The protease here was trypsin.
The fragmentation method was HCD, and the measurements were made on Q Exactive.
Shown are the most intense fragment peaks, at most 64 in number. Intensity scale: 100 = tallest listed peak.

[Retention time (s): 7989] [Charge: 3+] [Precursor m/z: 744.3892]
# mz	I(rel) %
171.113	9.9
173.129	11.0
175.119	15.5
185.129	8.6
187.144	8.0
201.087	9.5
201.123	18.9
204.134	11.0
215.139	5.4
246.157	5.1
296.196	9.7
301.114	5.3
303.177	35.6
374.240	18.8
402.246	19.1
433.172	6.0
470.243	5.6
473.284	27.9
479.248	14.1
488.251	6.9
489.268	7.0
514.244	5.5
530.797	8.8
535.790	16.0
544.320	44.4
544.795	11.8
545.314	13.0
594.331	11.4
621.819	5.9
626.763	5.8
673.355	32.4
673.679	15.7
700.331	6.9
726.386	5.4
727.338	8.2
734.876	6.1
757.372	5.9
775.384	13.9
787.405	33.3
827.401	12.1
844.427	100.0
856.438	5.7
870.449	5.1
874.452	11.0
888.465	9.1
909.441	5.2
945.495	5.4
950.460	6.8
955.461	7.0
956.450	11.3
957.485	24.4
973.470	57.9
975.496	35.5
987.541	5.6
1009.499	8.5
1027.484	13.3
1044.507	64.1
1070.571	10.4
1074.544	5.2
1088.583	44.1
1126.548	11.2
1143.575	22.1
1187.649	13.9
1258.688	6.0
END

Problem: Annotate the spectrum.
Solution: 175.119 y1 +R, 246.157 y2 +A, 303.177 y3 +G, 402.246 y4 +V, 473.284 y5 +A, 544.320 y6 +A, 787.405 y8 +NE, 844.427 y9 +G, 973.470 y10 +E, 1044.507 y11 +A, 1143.575 y12 +V, 201.123 b2 +VT, 874.452 b8, 975.496 b9 +T, 488.251 b9^2, 1088.583 b10 +I, 544.795 b10^2, 1187.649 b11 +V, 594.331 b11^2, 1258.688 b12 +A, 827.401 y9-17, 955.461 y10-18, 956.450 y10-17, 1027.484 y11-17, 514.244 y11-17^2, 1126.548 y12-17, 296.196 b3-18, 856.438 b8-18, 957.485 b9-18, 479.248 b9-18^2, 1070.571 b10-18, 535.790 b10-18^2, 173.129 a2, 171.113 internal VA, 187.144 internal TI-28, 201.087 internal AE, 215.139 internal TI, 301.114 internal EGN

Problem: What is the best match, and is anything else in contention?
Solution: VTIN[Deamidated]KDTTTIVAEGNEAAVGAR
Confidence in the match: 0.95
Other possibilities: none

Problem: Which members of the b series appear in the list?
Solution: b2, b8, b9, b10, b11 and b12.